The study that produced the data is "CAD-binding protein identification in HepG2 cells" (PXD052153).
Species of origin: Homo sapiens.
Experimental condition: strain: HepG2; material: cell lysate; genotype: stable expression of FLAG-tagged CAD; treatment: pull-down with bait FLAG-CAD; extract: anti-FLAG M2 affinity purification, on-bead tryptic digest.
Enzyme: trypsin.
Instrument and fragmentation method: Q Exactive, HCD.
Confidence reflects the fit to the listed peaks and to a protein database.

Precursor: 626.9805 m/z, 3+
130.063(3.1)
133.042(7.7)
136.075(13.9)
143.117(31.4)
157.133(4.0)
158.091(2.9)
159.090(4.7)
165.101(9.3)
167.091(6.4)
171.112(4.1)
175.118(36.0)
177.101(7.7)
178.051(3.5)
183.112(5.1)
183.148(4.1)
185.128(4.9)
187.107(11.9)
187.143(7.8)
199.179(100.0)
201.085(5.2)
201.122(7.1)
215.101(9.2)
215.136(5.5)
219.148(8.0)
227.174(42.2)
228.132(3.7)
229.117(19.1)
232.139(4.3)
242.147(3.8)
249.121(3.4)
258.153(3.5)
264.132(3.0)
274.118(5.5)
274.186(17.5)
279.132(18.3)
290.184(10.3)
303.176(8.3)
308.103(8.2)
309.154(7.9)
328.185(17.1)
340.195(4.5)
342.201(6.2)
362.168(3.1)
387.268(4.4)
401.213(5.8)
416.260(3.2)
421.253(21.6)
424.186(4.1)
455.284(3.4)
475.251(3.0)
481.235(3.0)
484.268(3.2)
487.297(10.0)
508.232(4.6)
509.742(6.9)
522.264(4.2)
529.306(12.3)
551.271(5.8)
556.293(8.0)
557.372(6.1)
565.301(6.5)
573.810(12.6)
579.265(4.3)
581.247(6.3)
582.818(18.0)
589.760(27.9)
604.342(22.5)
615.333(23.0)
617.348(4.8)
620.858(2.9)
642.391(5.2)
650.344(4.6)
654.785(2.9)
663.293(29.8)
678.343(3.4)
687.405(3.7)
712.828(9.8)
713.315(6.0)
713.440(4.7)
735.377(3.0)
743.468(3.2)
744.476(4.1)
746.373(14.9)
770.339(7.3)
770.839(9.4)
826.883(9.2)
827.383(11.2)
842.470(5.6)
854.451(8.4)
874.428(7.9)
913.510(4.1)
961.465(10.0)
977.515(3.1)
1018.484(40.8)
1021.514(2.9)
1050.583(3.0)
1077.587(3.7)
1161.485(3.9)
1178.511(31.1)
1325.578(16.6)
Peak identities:
175.118: y1
274.186: y2
421.253: y3
615.333: y4
746.373: y5
874.428: y6
961.465: y7
481.235: y7^2
1018.484: y8
509.742: y8^2
1178.511: y9
589.760: y9^2
1325.578: y10
663.293: y10^2
712.828: y11^2
770.339: y12^2
826.883: y13^2
227.174: b2
455.284: b4
158.091: y1-NH3
1161.485: y9-NH3
581.247: y9-NH3^2
654.785: y10-NH3^2
199.179: a2
187.107: internal-DV-CO
201.122: internal-LD-CO
215.101: internal-DV
229.117: internal-LD
308.103: internal-FC[Carbamidomethyl]
328.185: internal-LDV
342.201: internal-ILD
362.168: internal-DVF
475.251: internal-LDVF
133.042: C(cam) immonium
770.839: y12^2 M+1
827.383: y13^2 M+1
Possible peptides: {"LILDVFC[Carbamidomethyl]GSQMH[Carbamidomethyl]FVR": "90%"}
Modifications: carbamidomethylation on C7 and carbamidomethylation on H12; Theoretical neutral mass: 1877.9280 Da; Mass error: -4.5 ppm; Explained intensity: 58%; Bond coverage: 13 of 14; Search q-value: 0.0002; Organism: Homo sapiens; Residues the ladder does not order: none